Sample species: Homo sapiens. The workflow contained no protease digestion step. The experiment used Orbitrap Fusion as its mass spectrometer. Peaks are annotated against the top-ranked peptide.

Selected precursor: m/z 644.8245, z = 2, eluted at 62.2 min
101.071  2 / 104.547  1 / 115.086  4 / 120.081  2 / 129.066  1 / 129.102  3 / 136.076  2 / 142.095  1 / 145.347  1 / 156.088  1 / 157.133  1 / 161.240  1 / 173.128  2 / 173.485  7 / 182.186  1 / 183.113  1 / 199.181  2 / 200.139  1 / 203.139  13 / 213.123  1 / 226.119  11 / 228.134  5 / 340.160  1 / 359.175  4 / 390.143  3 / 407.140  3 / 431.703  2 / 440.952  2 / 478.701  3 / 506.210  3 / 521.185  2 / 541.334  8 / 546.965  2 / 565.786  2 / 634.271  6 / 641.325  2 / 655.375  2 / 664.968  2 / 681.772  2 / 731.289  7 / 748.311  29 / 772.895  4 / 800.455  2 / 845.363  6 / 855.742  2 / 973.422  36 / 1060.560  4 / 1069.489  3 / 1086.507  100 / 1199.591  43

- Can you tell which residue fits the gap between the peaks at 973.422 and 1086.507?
  Measured gap 113.085 versus residue mass 113.084: a match to leucine or isoleucine (L/I).

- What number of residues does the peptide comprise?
  11 amino acid residues.

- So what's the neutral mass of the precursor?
  First m/z − 1.00728, then × 2: 1287.634 Da.

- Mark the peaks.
  203.139 [y2 +LA], 541.334 [y5 +PQI], 655.375 [y6 +N], 228.134 [b2 +VQ], 359.175 [b3 +M], 506.210 [b4 +M(ox)], 634.271 [b5 +Q], 748.311 [b6 +N], 845.363 [b7 +P], 973.422 [b8 +Q], 1086.507 [b9 +I], 1199.591 [b10 +L], 731.289 [b6-NH3], 1069.489 [b9-NH3], 200.139 [a2], 226.119 [int PQ], 340.160 [int QNP], 390.143 [int M(ox)QN], 407.140 [int QMM(ox)], 521.185 [int MM(ox)QN], 101.071 [imm. Q]

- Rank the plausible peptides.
  VQMM(ox)QNPQILA (confidence 95%)